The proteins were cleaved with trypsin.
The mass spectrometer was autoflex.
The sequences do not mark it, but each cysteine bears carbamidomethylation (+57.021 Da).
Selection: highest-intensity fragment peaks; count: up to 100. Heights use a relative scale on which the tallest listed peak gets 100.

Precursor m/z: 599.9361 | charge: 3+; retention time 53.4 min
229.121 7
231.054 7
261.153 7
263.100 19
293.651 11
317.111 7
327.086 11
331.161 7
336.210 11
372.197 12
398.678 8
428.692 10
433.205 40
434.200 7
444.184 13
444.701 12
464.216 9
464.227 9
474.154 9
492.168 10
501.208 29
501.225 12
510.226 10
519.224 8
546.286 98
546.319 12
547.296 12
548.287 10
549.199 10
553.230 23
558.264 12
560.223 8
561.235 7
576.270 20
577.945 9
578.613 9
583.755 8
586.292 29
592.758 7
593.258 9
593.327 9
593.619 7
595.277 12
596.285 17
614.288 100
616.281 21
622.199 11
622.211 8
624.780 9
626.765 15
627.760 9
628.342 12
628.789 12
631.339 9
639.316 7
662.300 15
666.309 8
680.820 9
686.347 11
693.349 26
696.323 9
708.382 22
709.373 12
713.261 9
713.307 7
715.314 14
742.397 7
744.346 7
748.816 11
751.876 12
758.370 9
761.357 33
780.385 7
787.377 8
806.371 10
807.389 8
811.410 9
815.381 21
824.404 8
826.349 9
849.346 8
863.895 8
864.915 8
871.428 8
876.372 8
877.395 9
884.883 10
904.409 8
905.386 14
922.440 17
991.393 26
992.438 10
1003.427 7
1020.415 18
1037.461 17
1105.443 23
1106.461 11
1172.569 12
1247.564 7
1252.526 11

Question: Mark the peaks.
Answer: {"y_3": 433.205, "y_4": 546.286, "y_5": 693.349, "y_6": 807.389, "y_7": 922.440, "y_8": 1037.461, "y_8²⁺": 519.224, "y_9²⁺": 592.758, "b_4": 444.184, "b_5": 501.208, "b_6": 614.288, "b_7": 761.357, "b_8": 876.372, "b_9": 991.393, "b_10": 1105.443, "b_10²⁺": 553.230, "b_11": 1252.526, "b_11²⁺": 626.765, "y_7-H2O": 904.409, "y_7-NH3": 905.386, "y_8-NH3": 1020.415, "y_8-H2O²⁺": 510.226, "y_9-H2O²⁺": 583.755, "b_6-H2O": 596.285, "b_7-NH3": 744.346, "a_6": 586.292, "int FD": 263.100, "int FDDN": 492.168, "y_9²⁺ 13C": 593.258}

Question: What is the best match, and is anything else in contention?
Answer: {"RGDDGIFDDNFIEER": "confident, 99%"}

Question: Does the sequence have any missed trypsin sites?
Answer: The sequence shows 1: after R1.

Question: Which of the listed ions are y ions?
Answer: y3, y4, y5, y6, y7, y8 and y9.

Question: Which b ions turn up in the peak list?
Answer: b4, b5, b6, b7, b8, b9, b10 and b11.

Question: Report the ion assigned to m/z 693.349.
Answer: m/z 693.349 is identified as y_5, representing the last 5 residues (FIEER), charge 1+.